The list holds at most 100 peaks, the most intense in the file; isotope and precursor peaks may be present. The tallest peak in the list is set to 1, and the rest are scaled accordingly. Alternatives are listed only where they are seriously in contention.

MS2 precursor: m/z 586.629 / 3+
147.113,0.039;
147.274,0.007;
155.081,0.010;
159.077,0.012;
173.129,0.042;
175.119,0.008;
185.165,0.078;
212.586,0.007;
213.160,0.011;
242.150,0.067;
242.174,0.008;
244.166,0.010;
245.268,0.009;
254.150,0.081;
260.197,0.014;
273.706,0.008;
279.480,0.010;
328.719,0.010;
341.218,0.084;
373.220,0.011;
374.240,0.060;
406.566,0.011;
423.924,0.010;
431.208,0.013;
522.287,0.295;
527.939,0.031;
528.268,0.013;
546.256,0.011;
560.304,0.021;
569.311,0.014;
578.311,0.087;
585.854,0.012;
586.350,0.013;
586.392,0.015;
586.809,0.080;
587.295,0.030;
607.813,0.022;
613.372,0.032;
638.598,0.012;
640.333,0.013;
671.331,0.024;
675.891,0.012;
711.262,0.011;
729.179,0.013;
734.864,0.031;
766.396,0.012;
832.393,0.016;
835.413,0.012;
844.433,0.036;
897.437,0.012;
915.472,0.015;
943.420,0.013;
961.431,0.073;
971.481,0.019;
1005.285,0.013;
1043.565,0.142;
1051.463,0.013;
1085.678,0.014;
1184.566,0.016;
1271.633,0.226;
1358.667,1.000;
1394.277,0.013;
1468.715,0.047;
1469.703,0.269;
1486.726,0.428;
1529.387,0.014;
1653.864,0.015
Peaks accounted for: 147.113 -> y1 | 260.197 -> y2 | 374.240 -> y4 | 560.304 -> y6 | 971.481 -> y10 | 607.813 -> y12^2+ | 1271.633 -> y13 | 1358.667 -> y14 | 1486.726 -> y15 | 159.077 -> b2 | 671.331 -> y7-18 | 1468.715 -> y15-18 | 1469.703 -> y15-17 | 734.864 -> y15-18^2+ | 835.413 -> y17-17^2+ | 254.150 -> b3-18 | 244.166 -> a3 | 155.081 -> PG internal | 242.150 -> LQ internal
Leading candidate: ASLQSGSRPGQEGEGGLK
Assignment confidence: 99%
Other possibilities: none found
Modifications: none
Formula: C71H120N24O28
Intensity explained: 62%
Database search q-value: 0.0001
Protein: Protein HEXIM1 (Hexim1, Q8R409)
Location: 51-68
Organism: Mus musculus
Residues whose order the peaks leave open: A1-S2, S7-R8, P9-E12, G13-E14

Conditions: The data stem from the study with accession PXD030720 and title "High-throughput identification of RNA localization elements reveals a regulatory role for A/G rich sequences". Organism(s): Mus musculus. Conditions of this sample: material: RNA pull-down eluate from differentiated neuronal cell lysate; extract: desthiobiotinylated RNA affinity purification. Peptides were produced with trypsin as the protease. Instrument = Q Exactive HF. Fragments with a clear isotope pattern were recalculated as singly charged ions.